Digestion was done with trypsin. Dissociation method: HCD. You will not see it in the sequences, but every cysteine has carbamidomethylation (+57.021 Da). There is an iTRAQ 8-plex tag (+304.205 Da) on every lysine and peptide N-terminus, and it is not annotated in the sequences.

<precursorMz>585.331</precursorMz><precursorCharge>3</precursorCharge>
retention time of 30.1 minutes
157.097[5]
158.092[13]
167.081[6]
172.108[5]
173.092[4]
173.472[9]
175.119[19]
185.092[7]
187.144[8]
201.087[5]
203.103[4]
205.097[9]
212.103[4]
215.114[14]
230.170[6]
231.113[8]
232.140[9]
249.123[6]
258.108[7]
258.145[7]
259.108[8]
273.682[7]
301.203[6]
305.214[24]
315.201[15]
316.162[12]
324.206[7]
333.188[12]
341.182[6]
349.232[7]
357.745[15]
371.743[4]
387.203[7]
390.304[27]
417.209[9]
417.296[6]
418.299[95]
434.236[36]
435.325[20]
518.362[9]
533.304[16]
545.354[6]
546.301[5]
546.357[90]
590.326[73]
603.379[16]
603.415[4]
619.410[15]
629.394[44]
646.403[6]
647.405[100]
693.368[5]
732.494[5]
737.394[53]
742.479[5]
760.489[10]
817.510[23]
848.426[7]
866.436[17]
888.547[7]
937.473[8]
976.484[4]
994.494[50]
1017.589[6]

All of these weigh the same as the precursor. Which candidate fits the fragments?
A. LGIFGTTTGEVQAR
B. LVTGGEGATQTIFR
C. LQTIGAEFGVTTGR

C
Totals of matched b and y ions: 2 for A, 2 for B and 17 for C.

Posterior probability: 99%
Annotated peaks: {"157.097": "int. GV", "158.092": "y_1-NH3", "173.092": "int. AE-CO", "175.119": "y_1", "185.092": "int. TT-H2O", "201.087": "int. AE", "203.103": "int. TT", "205.097": "int. FG", "215.114": "y_2-NH3", "232.140": "y_2", "258.108": "int. GAE", "258.145": "int. GVT", "305.214": "cleaved tag", "316.162": "y_3-NH3", "333.188": "y_3", "390.304": "a_1", "417.209": "y_4-NH3", "418.299": "b_1", "434.236": "y_4", "518.362": "a_2", "533.304": "y_5", "546.357": "b_2", "590.326": "y_6", "619.410": "a_3", "629.394": "b_3-H2O", "647.405": "b_3", "732.494": "a_4", "737.394": "y_7", "742.479": "b_4-H2O", "760.489": "b_4", "817.510": "b_5", "848.426": "y_8-H2O", "866.436": "y_8", "888.547": "b_6", "937.473": "y_9", "976.484": "y_10-H2O", "994.494": "y_10", "1017.589": "b_7"}